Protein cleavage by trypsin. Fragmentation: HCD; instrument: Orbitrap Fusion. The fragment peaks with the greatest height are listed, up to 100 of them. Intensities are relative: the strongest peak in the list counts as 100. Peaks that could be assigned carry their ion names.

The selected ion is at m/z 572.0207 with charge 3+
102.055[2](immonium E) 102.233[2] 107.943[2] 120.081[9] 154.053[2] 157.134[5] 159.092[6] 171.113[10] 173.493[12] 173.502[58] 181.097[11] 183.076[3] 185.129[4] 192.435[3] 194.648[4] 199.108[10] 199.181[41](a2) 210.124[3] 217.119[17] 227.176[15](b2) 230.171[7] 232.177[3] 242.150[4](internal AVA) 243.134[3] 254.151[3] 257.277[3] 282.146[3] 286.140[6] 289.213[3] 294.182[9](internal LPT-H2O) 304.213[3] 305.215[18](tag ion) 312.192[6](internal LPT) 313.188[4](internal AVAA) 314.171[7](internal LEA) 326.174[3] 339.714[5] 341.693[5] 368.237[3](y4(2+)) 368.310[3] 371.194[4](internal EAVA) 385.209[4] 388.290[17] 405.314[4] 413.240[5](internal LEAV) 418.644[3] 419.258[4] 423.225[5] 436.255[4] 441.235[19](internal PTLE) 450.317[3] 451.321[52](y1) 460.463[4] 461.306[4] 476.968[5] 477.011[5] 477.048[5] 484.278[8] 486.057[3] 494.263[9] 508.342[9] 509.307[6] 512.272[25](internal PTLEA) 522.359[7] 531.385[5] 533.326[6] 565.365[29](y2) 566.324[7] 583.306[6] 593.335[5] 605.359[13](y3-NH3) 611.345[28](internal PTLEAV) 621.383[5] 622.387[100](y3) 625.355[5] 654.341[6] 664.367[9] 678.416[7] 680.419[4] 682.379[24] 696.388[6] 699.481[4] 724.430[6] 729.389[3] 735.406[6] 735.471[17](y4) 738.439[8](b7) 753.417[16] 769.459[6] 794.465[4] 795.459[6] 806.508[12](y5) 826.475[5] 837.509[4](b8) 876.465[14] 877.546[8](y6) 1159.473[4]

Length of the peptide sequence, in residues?
14 amino acid residues.

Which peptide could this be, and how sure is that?
1. ILPTLEAVAALGNK[+304.2071]	99%

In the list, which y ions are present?
y1, y2, y3, y4, y5 and y6.